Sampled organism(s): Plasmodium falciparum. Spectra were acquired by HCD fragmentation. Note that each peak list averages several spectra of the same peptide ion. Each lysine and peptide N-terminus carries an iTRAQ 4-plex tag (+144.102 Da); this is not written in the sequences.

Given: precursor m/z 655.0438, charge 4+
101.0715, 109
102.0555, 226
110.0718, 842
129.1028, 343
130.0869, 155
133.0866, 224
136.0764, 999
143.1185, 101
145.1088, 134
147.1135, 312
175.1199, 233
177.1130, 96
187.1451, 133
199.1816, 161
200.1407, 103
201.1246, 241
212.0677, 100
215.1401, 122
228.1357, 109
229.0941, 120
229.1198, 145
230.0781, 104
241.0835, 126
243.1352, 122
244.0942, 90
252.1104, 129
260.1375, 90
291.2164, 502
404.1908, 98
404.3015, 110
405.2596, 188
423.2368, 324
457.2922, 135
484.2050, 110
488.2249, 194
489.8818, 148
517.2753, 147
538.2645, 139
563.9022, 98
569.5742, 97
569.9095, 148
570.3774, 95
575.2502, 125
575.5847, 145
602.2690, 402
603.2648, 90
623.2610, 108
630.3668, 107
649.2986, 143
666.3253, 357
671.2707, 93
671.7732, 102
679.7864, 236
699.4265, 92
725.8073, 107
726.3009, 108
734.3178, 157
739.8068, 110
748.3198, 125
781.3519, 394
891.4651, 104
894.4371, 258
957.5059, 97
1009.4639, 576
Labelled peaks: y1 +R at 175.1199 | y3 +TF at 423.2368 | y4 +D at 538.2645 | y5 +Q at 666.3253 | y6 +D at 781.3519 | y7 +I at 894.4371 | y8 +D at 1009.4639 | b1 +D at 260.1375 | b3 +NN at 488.2249 | b4 +N at 602.2690 | b10^2+ at 679.7864 | b11^2+ +H at 748.3198 | b13^3+ +ID at 575.2502 | y5-NH3 at 649.2986 | b10-NH3^2+ at 671.2707 | b11-NH3^2+ at 739.8068 | int. ID-CO at 201.1246 | int. NN at 229.0941 | int. ID at 229.1198 | int. DQ at 244.0942 | int. NH at 252.1104 | immonium Q at 101.0715 | immonium H at 110.0718 | immonium Y at 136.0764 | intact tag at 145.1088 | b13^3+ 13C at 575.5847 | b4 13C at 603.2648 | b10-NH3^2+ 13C at 671.7732
Proposed peptide: DNNNYNNHNNHIDIDQDTFR
Conf.: confident, 99%
Modifications: only the fixed ones
Molecular formula: C105[13C]3H157N36[15N]O40
Intensity explained: 57%
Backbone bonds with an ion: 12 of 19
Residues whose order the peaks leave open: Y5-N10, T18-F19